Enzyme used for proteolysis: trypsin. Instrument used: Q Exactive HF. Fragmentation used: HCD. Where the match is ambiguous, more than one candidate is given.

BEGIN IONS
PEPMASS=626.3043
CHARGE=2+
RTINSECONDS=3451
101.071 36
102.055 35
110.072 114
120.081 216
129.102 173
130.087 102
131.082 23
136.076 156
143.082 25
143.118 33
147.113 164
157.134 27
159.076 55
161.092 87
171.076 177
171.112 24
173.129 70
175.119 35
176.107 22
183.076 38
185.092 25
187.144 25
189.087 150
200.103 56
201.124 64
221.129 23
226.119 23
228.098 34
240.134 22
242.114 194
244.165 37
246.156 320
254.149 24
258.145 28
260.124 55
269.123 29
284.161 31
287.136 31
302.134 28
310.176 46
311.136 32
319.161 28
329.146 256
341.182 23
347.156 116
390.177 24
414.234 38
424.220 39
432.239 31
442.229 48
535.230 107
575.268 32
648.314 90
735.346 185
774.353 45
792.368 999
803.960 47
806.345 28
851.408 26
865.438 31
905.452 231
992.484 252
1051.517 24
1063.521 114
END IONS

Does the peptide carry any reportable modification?
The answer is no.

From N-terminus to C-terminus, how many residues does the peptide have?
13 amino acid residues.

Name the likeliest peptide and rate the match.
TSASIGSLCADAR
Confidence: 0.99
Not ruled out: n/a

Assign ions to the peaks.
{"792.368": "y8", "246.156": "y2", "329.146": "b4-H2O", "992.484": "y10", "905.452": "y9", "242.114": "b3-H2O", "735.346": "y7", "171.076": "b2-H2O", "189.087": "b2", "347.156": "b4", "1063.521": "y11", "535.230": "y5", "648.314": "y6", "161.092": "a2", "173.129": "internal-SI-CO", "201.124": "internal-SI", "260.124": "b3", "159.076": "internal-SA", "442.229": "b5-H2O", "774.353": "y8-H2O", "175.119": "y1", "143.118": "internal-IG-CO", "258.145": "internal-SIG", "319.161": "a4", "171.112": "internal-IG", "131.082": "internal-SA-CO", "240.134": "internal-SIG-H2O"}

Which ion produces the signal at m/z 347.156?
At m/z 347.156 the ion is b4, which denotes the first 4 residues (TSAS), charge 1+.

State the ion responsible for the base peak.
For m/z 792.368, the assignment is y8: the last 8 residues (GSLCADAR), charge 1+.

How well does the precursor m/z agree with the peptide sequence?
Theory gives m/z 626.3035; the error is then +1.2 ppm.

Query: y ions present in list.
y1, y2, y5, y6, y7, y8, y9, y10 and y11.